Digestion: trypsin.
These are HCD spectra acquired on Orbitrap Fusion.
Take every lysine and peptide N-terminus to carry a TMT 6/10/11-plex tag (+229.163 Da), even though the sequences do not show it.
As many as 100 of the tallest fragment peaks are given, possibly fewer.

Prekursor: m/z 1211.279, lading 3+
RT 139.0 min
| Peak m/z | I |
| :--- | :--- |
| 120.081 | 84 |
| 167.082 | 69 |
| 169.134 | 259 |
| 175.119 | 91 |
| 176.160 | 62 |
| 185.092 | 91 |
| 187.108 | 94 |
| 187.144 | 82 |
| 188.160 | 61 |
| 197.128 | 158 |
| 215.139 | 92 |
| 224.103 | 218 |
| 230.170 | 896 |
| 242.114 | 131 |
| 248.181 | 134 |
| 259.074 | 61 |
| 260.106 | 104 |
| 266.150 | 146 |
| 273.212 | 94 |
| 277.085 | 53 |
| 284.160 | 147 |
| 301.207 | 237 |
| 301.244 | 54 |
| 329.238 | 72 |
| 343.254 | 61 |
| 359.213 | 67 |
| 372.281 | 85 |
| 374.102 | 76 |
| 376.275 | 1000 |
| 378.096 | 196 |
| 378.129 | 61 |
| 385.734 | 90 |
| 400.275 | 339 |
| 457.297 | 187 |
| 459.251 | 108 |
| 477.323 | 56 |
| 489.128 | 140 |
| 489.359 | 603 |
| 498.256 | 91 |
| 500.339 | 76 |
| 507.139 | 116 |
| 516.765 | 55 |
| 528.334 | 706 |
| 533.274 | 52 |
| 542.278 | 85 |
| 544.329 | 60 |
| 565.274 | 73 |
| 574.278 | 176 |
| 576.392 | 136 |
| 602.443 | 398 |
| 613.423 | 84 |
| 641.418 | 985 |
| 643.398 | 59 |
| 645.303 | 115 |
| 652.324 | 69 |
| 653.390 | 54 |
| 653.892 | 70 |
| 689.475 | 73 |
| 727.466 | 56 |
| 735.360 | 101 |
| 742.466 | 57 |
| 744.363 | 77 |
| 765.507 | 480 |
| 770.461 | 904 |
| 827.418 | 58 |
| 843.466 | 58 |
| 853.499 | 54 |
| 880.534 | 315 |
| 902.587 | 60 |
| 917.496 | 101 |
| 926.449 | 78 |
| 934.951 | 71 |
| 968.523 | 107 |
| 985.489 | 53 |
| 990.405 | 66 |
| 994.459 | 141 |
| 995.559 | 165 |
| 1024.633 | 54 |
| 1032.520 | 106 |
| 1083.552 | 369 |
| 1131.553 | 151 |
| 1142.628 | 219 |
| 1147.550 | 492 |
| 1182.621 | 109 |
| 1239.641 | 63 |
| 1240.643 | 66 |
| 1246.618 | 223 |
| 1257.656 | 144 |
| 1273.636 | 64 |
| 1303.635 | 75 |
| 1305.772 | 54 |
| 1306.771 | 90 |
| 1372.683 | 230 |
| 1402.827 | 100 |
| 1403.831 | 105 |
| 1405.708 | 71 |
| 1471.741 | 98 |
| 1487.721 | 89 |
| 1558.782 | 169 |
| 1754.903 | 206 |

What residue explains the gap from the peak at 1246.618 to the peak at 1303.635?
Peak-to-peak difference 57.017; matches glycine (G), residue mass 57.021.

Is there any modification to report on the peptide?
Yes, it carries oxidation on M7.

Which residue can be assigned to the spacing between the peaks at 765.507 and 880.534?
The two peaks differ by 115.027; this matches aspartate (D), residue mass 115.027.

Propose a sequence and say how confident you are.
1) AVGALEM[Oxidation]DDVGTTIMQPVSVDDFDDYLLK (very high, 99%)

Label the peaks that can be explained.
120.08 immonium F, 169.13 int(PV-CO), 187.11 int(VS), 187.14 int(TI-CO), 197.13 int(PV), 215.14 int(TI), 230.17 whole tag, 259.07 int(EM[Oxidation]-H2O), 260.11 int(MQ), 266.15 int(PVS-H2O), 273.21 a1, 277.09 int(EM[Oxidation]), 284.16 int(PVS), 301.21 b1, 372.28 a2, 376.28 y1, 378.10 int(M[Oxidation]DD), 378.13 int(DDF), 400.28 b2, 457.30 b3, 489.36 y2, 498.26 int(PVSVD), 500.34 a4, 507.14 int(EM[Oxidation]DD), 528.33 b4, 602.44 y3, 613.42 a5, 641.42 b5, 742.47 a6, 765.51 y4, 770.46 b6, 853.50 b7-CH4SO, 880.53 y5, 917.50 b7, 968.52 b8-CH4SO, 995.56 y6, 1032.52 b8, 1083.55 b9-CH4SO, 1142.63 y7, 1147.55 b9, 1182.62 b10-CH4SO, 1239.64 y8-H2O, 1240.64 y8-H2O isotope, 1246.62 b10, 1257.66 y8, 1303.64 b11, 1372.68 y9, 1471.74 y10, 1487.72 b13-H2O, 1558.78 y11, 1754.90 y13

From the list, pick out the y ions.
y1, y2, y3, y4, y5, y6, y7, y8, y9, y10, y11 and y13.

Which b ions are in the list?
b1, b2, b3, b4, b5, b6, b7, b8, b9, b10 and b11.